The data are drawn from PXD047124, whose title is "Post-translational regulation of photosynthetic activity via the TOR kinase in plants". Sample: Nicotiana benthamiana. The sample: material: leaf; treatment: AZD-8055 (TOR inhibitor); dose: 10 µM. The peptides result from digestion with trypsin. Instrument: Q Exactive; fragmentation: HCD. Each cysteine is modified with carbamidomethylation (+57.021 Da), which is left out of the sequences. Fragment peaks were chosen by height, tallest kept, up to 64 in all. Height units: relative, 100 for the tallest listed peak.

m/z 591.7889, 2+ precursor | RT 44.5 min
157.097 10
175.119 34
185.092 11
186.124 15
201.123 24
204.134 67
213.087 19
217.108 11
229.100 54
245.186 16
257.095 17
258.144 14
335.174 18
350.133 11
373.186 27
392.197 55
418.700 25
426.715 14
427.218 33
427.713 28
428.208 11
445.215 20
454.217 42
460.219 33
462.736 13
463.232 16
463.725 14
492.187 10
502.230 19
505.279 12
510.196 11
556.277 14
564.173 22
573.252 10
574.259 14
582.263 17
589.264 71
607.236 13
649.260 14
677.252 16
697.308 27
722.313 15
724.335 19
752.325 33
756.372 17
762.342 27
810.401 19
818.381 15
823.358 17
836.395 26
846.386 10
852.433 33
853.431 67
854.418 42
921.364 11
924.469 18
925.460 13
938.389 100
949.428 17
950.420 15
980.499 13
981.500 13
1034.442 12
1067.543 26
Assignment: SPFQEYADIL
Confidence: firm, 99%
Mods: none
Chemical formula: C55H79N11O18
Error: +2.4 ppm
Explained intensity: 26%
Backbone bonds with an ion: 6 of 9
Observed mass: 1181.563 Da
Termini: one end was not made by the enzyme
Residues the ladder does not order: S1-P2, F3-Q4
Peaks accounted for: y2 (245.186) | b2 (185.092) | b4 (460.219) | b5 (589.264) | b6 (752.325) | b7 (823.358) | b8 (938.389) | b8-NH3 (921.364) | b9-NH3 (1034.442) | a2 (157.097) | a6 (724.335) | internal YAD (350.133) | internal PFQ (373.186) | internal PFQE (502.230)